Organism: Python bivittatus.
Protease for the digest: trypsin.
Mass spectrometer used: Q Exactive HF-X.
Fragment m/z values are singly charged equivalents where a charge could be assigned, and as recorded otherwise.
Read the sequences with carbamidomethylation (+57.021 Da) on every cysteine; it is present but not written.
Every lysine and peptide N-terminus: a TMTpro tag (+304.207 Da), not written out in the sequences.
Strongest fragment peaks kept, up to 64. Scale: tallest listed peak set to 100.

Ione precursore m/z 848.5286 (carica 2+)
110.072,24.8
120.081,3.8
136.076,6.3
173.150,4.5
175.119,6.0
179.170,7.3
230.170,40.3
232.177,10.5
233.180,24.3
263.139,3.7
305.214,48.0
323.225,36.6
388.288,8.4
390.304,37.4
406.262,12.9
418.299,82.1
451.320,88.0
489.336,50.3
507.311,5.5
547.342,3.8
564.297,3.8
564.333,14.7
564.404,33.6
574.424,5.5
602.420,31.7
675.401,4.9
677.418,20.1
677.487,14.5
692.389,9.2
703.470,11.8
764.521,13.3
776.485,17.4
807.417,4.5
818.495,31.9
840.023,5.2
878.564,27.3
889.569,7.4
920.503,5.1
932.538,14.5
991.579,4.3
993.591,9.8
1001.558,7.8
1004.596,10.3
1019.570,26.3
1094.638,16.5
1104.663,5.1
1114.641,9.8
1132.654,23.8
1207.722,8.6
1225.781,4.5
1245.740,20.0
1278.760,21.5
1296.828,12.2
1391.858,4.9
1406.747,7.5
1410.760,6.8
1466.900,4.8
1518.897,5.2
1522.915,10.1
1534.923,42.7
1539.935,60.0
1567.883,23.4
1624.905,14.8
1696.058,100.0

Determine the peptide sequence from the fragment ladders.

Precursor m/z = 848.5286, charge = 2+, neutral mass = 1695.043 Da.

y series, read from the C-terminus, starting from water plus a proton (19.018):
y1 451.320: +432.302 = K(+304.21)
y2 564.404: +113.084 = L/I
y3 677.487: +113.083 = L/I
y4 764.521: +87.034 = S
y5 878.564: +114.043 = N
y6 993.591: +115.027 = D
y7 1094.638: +101.047 = T
y8 1207.722: +113.084 = L/I
y9 1278.760: +71.038 = A
From: last y ion; to: whole peptide (MH+); difference: 417.29 = L/I with the terminal +304.21

Stepping through the b ions from the N-terminus, beginning from a proton (1.007):
b1 418.299: +417.292 = L/I with the terminal +304.21
b2 489.336: +71.037 = A
b3 602.420: +113.084 = L/I
b4 703.470: +101.050 = T
b5 818.495: +115.025 = D
b6 932.538: +114.043 = N
b7 1019.570: +87.032 = S
b8 1132.654: +113.084 = L/I
b9 1245.740: +113.086 = L/I
End of the b ladder to MH+ - H2O: 432.30 = K(+304.21)

The spectrum matches IALTDNSLIK, whose calculated mass is 1695.043 Da. The ladders do not distinguish L from I.

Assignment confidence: secure, 99%
Assignments: {"tag ion": 305.214, "a1": 390.304, "b1": 418.299, "y1": 451.320, "b2": 489.336, "y2": 564.404, "a3": 574.424, "b3": 602.420, "y3": 677.487, "b4": 703.470, "y4": 764.521, "b5": 818.495, "precursor-NH3++": 840.023, "y5": 878.564, "b6": 932.538, "a7": 991.579, "y6": 993.591, "b7-H2O": 1001.558, "b7": 1019.570, "y7": 1094.638, "a8": 1104.663, "b8-H2O": 1114.641, "b8": 1132.654, "y8": 1207.722, "b9": 1245.740, "y9": 1278.760, "precursor": 1696.058}